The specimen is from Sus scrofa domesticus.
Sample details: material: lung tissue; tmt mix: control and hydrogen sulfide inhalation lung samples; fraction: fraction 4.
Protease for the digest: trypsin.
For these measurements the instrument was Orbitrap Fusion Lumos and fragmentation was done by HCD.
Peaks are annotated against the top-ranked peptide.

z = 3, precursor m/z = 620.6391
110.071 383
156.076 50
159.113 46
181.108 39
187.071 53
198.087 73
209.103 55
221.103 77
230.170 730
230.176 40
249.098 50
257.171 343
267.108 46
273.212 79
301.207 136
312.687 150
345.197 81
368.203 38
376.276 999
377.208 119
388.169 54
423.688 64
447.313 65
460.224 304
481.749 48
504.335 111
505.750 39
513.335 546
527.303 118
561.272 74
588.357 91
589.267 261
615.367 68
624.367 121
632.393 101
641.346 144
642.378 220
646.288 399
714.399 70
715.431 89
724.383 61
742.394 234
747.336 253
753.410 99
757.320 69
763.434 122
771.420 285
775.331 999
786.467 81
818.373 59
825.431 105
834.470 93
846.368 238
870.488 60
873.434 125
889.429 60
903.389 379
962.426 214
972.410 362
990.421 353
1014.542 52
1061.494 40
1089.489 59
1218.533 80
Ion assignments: y(1) at 376.276; y(2) at 513.335; y(2)^2 at 257.171; y(3) at 642.378; y(4) at 771.420; y(5) at 870.488; y(7) at 1014.542; b(1) at 345.197; b(2) at 460.224; b(3) at 589.267; b(4) at 646.288; b(5) at 775.331; b(6) at 846.368; b(7) at 903.389; b(8) at 990.421; b(9) at 1089.489; b(10) at 1218.533; y(3)-H2O at 624.367; y(3)-H2O^2 at 312.687; y(4)-H2O at 753.410; y(4)-H2O^2 at 377.208; b(5)-H2O at 757.320; b(8)-H2O at 972.410; a(3) at 561.272; a(5) at 747.336; a(6) at 818.373; a(8) at 962.426; a(9) at 1061.494; internal-EG at 187.071; internal-EH-H2O at 249.098; internal-EH at 267.108; immonium H at 110.071; intact tag at 230.170
Possible identities: {"(+229.16)-DDEGEAGSVEEHK(+229.16)": 0.99}
Mass error: +0.2 ppm
Share of listed intensity explained: 77%
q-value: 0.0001
Observed mass: 1858.895 Da
Order not shown by the fragments: none
Another precursor seems to contribute: (+229.16)-APENTM(+15.99)HAMQQK(+229.16) (3+, m/z 620.65): y(2) at 504.335; b(3) at 527.303; y(3) at 632.393; b(4) at 641.346; b(5) at 742.394; y(4) at 763.434; y(5) at 834.470; b(6) at 889.429